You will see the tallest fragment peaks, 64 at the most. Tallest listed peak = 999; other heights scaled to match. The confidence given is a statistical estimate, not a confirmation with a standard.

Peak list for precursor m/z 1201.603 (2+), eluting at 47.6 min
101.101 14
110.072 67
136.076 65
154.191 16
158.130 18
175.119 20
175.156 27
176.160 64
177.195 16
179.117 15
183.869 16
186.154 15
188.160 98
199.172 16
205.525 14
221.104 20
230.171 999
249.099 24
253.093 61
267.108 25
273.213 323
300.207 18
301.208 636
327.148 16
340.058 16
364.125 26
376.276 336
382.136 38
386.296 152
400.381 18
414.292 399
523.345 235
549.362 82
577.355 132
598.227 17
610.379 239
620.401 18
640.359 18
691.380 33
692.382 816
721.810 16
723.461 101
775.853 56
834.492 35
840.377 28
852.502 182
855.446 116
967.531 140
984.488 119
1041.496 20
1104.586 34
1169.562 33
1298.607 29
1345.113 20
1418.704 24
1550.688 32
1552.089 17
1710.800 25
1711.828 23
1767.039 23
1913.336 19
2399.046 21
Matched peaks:
376.276 → y1
523.345 → y2
610.379 → y3
723.461 → y4
852.502 → y5
967.531 → y6
1104.586 → y7
1418.704 → y10
301.208 → b1
414.292 → b2
577.355 → b3
692.382 → b4
855.446 → b5
984.488 → b6
1169.562 → b8
1298.607 → b9
1550.688 → b11
775.853 → b11 2+
840.377 → b12 2+
834.492 → y5-H2O
273.213 → a1
386.296 → a2
549.362 → a3
249.099 → int EH-H2O
253.093 → int HD
267.108 → int EH
364.125 → int EHD-H2O
382.136 → int EHD
110.072 → Imm-H
136.076 → Imm-Y
230.171 → intact tag
Likeliest peptide: (tmt)-ALYDYEGQEHDELSFK(tmt) (very high)
Mods: a TMT 6/10/11-plex tag on the N-terminus and a TMT 6/10/11-plex tag on K16
Chemical formula: C103[13C]8H162N22[15N]2O35
Monoisotopic mass: 2401.1844 Da
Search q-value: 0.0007
Residues the ladder does not order: G7-Q8

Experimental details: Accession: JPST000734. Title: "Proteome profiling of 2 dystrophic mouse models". Derived from Mus musculus. The sample: strain: C57BL/6 background; material: tibialis anterior muscle; health: mixed: healthy and Duchenne muscular dystrophy models; time: 16 weeks of age; multiplexed genotypes: wild type, mdx, mdx52 (3 mice each); fraction: IEF fraction 28. The digest was prepared with trypsin. The instrument was Q Exactive, and the fragmentation method was HCD.